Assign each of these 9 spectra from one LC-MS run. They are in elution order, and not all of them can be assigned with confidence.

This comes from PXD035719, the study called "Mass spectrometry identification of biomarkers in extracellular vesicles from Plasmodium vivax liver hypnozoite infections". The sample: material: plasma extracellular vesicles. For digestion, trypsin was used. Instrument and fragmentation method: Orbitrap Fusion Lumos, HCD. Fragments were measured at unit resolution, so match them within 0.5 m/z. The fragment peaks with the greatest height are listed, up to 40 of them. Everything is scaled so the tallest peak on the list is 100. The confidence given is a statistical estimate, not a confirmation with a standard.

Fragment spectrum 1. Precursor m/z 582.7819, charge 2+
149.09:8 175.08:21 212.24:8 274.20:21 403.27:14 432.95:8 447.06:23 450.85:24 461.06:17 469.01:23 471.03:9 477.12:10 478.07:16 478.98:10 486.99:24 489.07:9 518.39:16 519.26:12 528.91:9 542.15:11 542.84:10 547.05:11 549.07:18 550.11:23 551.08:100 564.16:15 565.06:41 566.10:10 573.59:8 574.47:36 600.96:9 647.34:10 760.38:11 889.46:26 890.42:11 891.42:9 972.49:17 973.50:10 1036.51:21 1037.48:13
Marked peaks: {"175.08": "y1", "274.20": "y2", "403.27": "y3", "760.38": "y6", "889.46": "y7", "1036.51": "y8", "972.49": "b8-H2O", "518.39": "b4 or y4", "647.34": "y5 or b5", "890.42": "y7 isotope", "1037.48": "y8 isotope"}
Candidate peptides:
- KM(ox)ELEDEVR, probability 99%

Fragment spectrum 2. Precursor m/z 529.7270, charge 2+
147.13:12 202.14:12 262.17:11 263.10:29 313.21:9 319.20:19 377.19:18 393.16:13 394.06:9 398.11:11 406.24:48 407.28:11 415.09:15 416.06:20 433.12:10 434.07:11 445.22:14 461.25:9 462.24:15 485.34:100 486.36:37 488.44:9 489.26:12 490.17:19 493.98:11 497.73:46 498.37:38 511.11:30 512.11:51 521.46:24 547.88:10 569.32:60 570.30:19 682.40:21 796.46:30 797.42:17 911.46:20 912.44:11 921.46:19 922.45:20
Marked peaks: {"147.13": "y1", "262.17": "y2", "319.20": "y3", "406.24": "y4", "569.32": "y5", "682.40": "y6", "796.46": "y7", "911.46": "y8", "263.10": "b2", "377.19": "b3", "490.17": "b4", "462.24": "a4", "407.28": "y4 isotope", "570.30": "y5 isotope"}
Candidate peptides:
- M(ox)DNIYSGDK, probability 99%

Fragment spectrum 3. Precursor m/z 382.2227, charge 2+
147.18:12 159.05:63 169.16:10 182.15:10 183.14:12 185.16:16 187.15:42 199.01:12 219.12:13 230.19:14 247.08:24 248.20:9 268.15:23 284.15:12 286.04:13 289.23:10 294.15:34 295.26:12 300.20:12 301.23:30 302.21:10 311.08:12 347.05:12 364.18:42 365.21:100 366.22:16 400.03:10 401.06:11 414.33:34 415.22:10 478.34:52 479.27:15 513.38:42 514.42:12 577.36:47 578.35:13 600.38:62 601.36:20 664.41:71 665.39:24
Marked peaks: {"147.18": "y1", "294.15": "y2", "365.21": "y3", "478.34": "y4", "577.36": "y5", "289.23": "y5(2+)", "664.41": "y6", "187.15": "b2", "169.16": "b2-H2O", "268.15": "b3-H2O", "159.05": "a2", "366.22": "y3 isotope", "479.27": "y4 isotope", "578.35": "y5 isotope", "665.39": "y6 isotope"}
Candidate peptides:
- VSVIAM(ox)K, probability 99%

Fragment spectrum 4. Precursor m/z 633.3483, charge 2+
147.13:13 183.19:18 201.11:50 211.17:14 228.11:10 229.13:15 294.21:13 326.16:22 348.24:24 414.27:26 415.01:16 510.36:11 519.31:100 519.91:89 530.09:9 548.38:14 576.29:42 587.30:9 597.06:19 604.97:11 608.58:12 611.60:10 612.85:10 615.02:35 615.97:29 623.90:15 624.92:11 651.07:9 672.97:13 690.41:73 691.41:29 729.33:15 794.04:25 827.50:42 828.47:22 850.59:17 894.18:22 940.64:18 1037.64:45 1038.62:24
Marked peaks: {"147.13": "y1", "294.21": "y2", "690.41": "y6", "827.50": "y7", "414.27": "y7(2+)", "940.64": "y8", "1037.64": "y9", "229.13": "b2", "326.16": "b3", "576.29": "b5", "211.17": "b2-H2O", "201.11": "a2", "548.38": "a5", "519.31": "y9(2+) or y4-NH3", "691.41": "y6 isotope", "828.47": "y7 isotope", "1038.62": "y9 isotope"}
Candidate peptides:
- DLPIHPGEIFK, probability 99%

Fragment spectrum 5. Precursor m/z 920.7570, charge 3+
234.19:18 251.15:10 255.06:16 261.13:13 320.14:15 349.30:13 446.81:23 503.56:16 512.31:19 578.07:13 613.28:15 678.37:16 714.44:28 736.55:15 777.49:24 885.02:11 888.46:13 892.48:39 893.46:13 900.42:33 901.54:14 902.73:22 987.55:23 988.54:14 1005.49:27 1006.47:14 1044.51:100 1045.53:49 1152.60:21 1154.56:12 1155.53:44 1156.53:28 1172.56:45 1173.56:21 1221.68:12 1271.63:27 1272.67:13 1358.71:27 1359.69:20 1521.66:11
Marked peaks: {"234.19": "y2", "349.30": "y3", "512.31": "y4", "613.28": "y5", "714.44": "y6", "900.42": "y8", "1044.51": "y10", "1172.56": "y11", "1271.63": "y12", "1358.71": "y13", "1521.66": "y14", "678.37": "b6", "777.49": "b7", "892.48": "b8", "446.81": "b8(2+)", "1005.49": "b9", "503.56": "b9(2+)", "1152.60": "b10", "1154.56": "y11-H2O", "1155.53": "y11-NH3", "1221.68": "b11-H2O", "736.55": "b13-H2O(2+)", "987.55": "y9 or b9-H2O", "893.46": "b8 isotope", "901.54": "y8 isotope", "1006.47": "b9 isotope", "1045.53": "y10 isotope", "1156.53": "y11-NH3 isotope", "1173.56": "y11 isotope", "1272.67": "y12 isotope", "1359.69": "y13 isotope"}
Candidate peptides:
- M(ox)KTDSVVDLFSYSVQGSGETTYDSK, probability 99%

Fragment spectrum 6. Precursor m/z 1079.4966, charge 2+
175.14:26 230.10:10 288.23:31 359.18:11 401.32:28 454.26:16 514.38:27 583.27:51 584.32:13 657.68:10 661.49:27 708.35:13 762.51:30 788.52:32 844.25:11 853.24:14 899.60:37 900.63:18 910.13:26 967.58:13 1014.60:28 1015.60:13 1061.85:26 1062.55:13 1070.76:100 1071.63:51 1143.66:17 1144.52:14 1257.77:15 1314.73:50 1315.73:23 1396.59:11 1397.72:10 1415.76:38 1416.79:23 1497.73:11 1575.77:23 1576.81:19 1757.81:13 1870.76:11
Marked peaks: {"175.14": "y1", "288.23": "y2", "401.32": "y3", "514.38": "y4", "661.49": "y5", "762.51": "y6", "899.60": "y7", "1014.60": "y8", "1143.66": "y9", "1257.77": "y10", "1314.73": "y11", "1415.76": "y12", "708.35": "y12(2+)", "1575.77": "y13", "788.52": "y13(2+)", "853.24": "y14(2+)", "910.13": "y15(2+)", "967.58": "y16(2+)", "454.26": "b4", "583.27": "b5", "844.25": "b7", "1396.59": "b12", "1497.73": "b13", "1757.81": "b15", "1870.76": "b16", "1070.76": "prec-H2O(2+)", "584.32": "b5 isotope", "900.63": "y7 isotope", "1015.60": "y8 isotope", "1315.73": "y11 isotope", "1416.79": "y12 isotope", "1576.81": "y13 isotope"}
Candidate peptides:
- (pyro)-QIDNEC(cam)TGNEDHTFLILR, probability 99%

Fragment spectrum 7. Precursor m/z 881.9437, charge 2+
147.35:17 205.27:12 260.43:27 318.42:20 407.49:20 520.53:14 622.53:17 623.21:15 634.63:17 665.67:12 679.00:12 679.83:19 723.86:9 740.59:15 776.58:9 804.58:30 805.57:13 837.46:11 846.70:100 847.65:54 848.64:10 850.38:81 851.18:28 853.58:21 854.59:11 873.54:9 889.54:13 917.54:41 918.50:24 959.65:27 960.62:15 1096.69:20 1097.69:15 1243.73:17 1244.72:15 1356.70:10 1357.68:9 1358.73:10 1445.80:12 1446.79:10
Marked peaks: {"147.35": "y1", "260.43": "y2", "407.49": "y3", "520.53": "y4", "634.63": "y5", "846.70": "y7", "959.65": "y8", "1096.69": "y9", "1445.80": "y12", "723.86": "y12(2+)", "205.27": "b2", "318.42": "b3", "804.58": "b7", "917.54": "b8", "1243.73": "b11", "1356.70": "b12", "679.00": "b12(2+)", "776.58": "a7", "622.53": "y10(2+) or b11(2+)", "805.57": "b7 isotope", "847.65": "y7 isotope", "918.50": "b8 isotope", "960.62": "y8 isotope", "1097.69": "y9 isotope", "1244.72": "b11 isotope", "1357.68": "b12 isotope", "1446.79": "y12 isotope"}
Candidate peptides:
- M(ox)GLSDFHIPDNLFLK, probability 99%

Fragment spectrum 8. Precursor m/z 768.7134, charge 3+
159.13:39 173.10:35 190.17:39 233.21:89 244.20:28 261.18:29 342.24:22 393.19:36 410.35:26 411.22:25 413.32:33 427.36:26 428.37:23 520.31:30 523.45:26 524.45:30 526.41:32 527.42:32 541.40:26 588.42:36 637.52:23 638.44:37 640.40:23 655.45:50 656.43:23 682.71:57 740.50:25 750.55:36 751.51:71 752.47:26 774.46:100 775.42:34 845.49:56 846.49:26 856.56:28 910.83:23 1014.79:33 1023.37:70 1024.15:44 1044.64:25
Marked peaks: {"588.42": "y5", "774.46": "y7", "845.49": "y8", "526.41": "b10-H2O(2+)", "244.20": "a3", "159.13": "immonium W", "775.42": "y7 isotope", "846.49": "y8 isotope"}
Candidate peptides:
- VDGIWNVEVGENFAGEATLQR, probability 60%
- anything else, probability 40%

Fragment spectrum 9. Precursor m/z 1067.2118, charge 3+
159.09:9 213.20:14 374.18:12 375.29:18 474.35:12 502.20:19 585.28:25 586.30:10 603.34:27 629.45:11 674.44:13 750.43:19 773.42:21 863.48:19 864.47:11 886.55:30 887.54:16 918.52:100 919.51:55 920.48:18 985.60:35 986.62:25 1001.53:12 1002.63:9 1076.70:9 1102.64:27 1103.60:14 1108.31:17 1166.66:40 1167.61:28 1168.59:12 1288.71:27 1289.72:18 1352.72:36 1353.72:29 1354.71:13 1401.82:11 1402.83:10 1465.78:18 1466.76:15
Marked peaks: {"375.29": "y3", "474.35": "y4", "603.34": "y5", "750.43": "y6", "918.52": "y8", "1166.66": "y10", "1352.72": "y11", "1465.78": "y12", "1108.31": "y18(2+)", "213.20": "b2", "773.42": "b7", "886.55": "b8", "985.60": "b9", "585.28": "y5-H2O", "159.09": "immonium W", "887.54": "b8 isotope", "919.51": "y8 isotope", "986.62": "b9 isotope", "1167.61": "y10 isotope", "1353.72": "y11 isotope", "1466.76": "y12 isotope"}
Candidate peptides:
- VLVEQGFIVPEM(ox)QTFLWTM(ox)PAFEVSLR, probability 90%